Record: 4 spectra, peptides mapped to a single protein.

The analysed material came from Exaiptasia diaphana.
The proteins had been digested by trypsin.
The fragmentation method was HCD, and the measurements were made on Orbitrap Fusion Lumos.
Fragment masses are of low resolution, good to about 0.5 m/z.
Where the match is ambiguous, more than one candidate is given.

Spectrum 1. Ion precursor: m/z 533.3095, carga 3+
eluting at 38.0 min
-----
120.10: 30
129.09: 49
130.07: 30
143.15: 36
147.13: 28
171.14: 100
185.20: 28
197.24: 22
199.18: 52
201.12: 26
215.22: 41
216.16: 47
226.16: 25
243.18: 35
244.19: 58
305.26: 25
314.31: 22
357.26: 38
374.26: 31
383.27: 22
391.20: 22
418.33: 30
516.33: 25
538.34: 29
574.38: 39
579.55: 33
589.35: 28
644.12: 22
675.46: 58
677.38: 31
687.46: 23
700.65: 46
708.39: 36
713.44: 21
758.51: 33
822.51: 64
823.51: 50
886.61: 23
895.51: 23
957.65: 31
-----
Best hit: VVLEAEAQAEAIKVK, near certain, 99%
Peak labels: 129.09 [y1-H2O] | 147.13 [y1] | 171.14 [a2] | 199.18 [b2] | 244.19 [y4++] | 374.26 [y3] | 579.55 [y11++] | 644.12 [y12++] | 687.46 [y6] | 700.65 [y13++] | 758.51 [y7] | 886.61 [y8] | 957.65 [y9]

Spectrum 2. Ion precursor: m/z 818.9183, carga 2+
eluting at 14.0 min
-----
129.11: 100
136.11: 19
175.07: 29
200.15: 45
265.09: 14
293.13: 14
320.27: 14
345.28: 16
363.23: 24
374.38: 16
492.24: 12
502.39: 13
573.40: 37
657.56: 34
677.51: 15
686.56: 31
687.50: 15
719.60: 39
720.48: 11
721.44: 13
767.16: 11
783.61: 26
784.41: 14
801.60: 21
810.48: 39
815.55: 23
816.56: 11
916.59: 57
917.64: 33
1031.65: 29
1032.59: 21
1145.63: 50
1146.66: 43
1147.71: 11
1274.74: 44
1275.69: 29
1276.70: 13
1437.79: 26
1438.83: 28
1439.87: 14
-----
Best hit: AKYENDTEIAQAKR, near certain, 99%
Peak labels: 136.11 [immonium Y] | 175.07 [y1] | 200.15 [b2] | 345.28 [b3-H2O] | 363.23 [b3] | 374.38 [y3] | 492.24 [b4] | 502.39 [y4] | 573.40 [y5] | 686.56 [y6] | 687.50 [y6 iso1] | 719.60 [y12++] | 721.44 [b6] | 783.61 [y13++] | 815.55 [y7] | 816.56 [y7 iso1] | 916.59 [y8] | 917.64 [y8 iso1] | 1031.65 [y9] | 1032.59 [y9 iso1] | 1145.63 [y10] | 1146.66 [y10 iso1] | 1274.74 [y11] | 1275.69 [y11 iso1] | 1437.79 [y12] | 1438.83 [y12 iso1]

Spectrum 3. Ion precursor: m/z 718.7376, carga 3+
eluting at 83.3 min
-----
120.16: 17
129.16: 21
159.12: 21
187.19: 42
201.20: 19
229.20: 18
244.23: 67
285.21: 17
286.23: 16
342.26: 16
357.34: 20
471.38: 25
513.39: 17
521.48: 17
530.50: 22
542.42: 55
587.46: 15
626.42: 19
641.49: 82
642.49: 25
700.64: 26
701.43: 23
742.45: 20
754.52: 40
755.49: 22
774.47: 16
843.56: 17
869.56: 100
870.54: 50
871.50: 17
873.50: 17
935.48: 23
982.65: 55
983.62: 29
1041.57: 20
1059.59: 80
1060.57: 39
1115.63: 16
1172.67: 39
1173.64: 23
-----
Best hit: GEVGASKITSEILDIVANLPK, near certain, 99%
Peak labels: 129.16 [y1-H2O] | 159.12 [a2] | 187.19 [b2] | 244.23 [y2] | 357.34 [y3] | 471.38 [y4] | 521.48 [b11-H2O++] | 530.50 [b11++] | 542.42 [y5] | 641.49 [y6] | 642.49 [y6 iso1] | 742.45 [b8] | 754.52 [y7] | 755.49 [y7 iso1] | 843.56 [b9] | 869.56 [y8] | 870.54 [y8 iso1] | 935.48 [y18++] | 982.65 [y9] | 983.62 [y9 iso1] | 1041.57 [b11-H2O] | 1059.59 [b11] | 1060.57 [b11 iso1] | 1172.67 [b12] | 1173.64 [b12 iso1]

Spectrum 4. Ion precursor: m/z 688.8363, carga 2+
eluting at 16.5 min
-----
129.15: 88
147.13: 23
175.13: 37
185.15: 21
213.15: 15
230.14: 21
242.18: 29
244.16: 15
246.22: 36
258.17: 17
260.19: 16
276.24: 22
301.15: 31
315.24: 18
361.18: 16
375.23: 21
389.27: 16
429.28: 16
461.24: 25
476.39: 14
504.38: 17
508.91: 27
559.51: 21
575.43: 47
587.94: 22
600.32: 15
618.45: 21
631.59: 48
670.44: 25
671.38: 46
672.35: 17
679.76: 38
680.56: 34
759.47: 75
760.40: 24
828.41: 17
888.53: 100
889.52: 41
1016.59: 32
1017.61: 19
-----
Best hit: DSGTKEALAEEAR, near certain, 99%
Peak labels: 175.13 [a2 or y1] | 185.15 [b2-H2O] | 242.18 [b3-H2O] | 246.22 [y2] | 260.19 [b3] | 361.18 [b4] | 375.23 [y3] | 461.24 [a5] | 504.38 [y4] | 508.91 [y9++] | 559.51 [y10++] | 575.43 [y5] | 587.94 [y11++] | 600.32 [b6-H2O] | 618.45 [b6] | 631.59 [y12++] | 670.44 [y6-H2O] | 671.38 [b7-H2O or y6-NH3] | 679.76 [p-H2O++] | 759.47 [y7] | 760.40 [y7 iso1] | 888.53 [y8] | 889.52 [y8 iso1] | 1016.59 [y9] | 1017.61 [y9 iso1]

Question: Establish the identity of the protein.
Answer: Band 7 domain-containing protein (A0A913XN71).

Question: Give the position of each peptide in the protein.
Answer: DSGTKEALAEEAR (188-200), AKYENDTEIAQAKR (203-216), VVLEAEAQAEAIKVK (307-321), GEVGASKITSEILDIVANLPK (388-408).

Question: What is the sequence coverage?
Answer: 63 out of 428 residues (15%).